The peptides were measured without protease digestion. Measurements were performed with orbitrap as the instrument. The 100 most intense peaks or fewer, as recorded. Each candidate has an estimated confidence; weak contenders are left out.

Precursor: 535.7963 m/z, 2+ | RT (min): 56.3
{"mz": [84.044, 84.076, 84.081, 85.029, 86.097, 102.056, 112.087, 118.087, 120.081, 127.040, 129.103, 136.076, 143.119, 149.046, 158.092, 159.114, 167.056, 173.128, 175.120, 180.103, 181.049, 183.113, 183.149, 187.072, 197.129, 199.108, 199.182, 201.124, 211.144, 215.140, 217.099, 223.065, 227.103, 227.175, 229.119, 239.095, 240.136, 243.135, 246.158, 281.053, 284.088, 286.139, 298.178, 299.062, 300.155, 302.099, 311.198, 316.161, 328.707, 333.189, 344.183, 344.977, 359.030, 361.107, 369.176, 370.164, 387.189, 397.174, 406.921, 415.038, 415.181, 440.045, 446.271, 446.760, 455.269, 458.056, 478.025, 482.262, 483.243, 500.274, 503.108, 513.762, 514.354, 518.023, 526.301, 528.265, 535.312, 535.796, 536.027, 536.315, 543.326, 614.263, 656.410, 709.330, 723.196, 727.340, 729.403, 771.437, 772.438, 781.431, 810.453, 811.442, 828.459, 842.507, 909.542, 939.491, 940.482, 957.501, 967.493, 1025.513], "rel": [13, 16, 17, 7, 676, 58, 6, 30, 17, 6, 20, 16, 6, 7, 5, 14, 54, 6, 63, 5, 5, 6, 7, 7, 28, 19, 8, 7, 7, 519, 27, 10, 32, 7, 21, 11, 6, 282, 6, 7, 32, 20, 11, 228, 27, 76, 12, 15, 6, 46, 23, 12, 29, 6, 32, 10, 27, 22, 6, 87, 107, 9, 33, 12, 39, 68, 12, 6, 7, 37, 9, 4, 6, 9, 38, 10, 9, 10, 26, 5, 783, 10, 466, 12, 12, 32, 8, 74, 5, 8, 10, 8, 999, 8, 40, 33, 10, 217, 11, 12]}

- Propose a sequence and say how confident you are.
  LEGDLPISAR, probability 99%

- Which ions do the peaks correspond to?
  imm E-H2O (84.044), imm L/I (86.097), imm E (102.056), imm R-NH3 (112.087), y1-NH3 (158.092), int IS-CO (173.128), y1 (175.120), int IS-H2O (183.113), int LP-CO (183.149), int EG (187.072), int IS (201.124), int LP (211.144), a2 (215.140), int DL (229.119), b2 (243.135), y2 (246.158), int EGD-H2O (284.088), int GDL (286.139), int PIS (298.178), b3 (300.155), int EGD (302.099), y3-NH3 (316.161), y6++ (328.707), y3 (333.189), a4 (387.189), b4-H2O (397.174), b4 (415.181), y4 (446.271), a5 (500.274), y5-NH3 (526.301), b5 (528.265), p++ (535.796), y5 (543.326), y6 (656.410), y7 (771.437), y7 isotope (772.438), y8-H2O (810.453), y8 (828.459), y9-H2O (939.491), y9-NH3 (940.482), y9 (957.501)

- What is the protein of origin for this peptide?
  Protein phosphatase 1 regulatory subunit 15B (PPP1R15B, Q5SWA1), residues 409 to 418.

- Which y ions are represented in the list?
  y1, y2, y3, y4, y5, y6, y7, y8 and y9.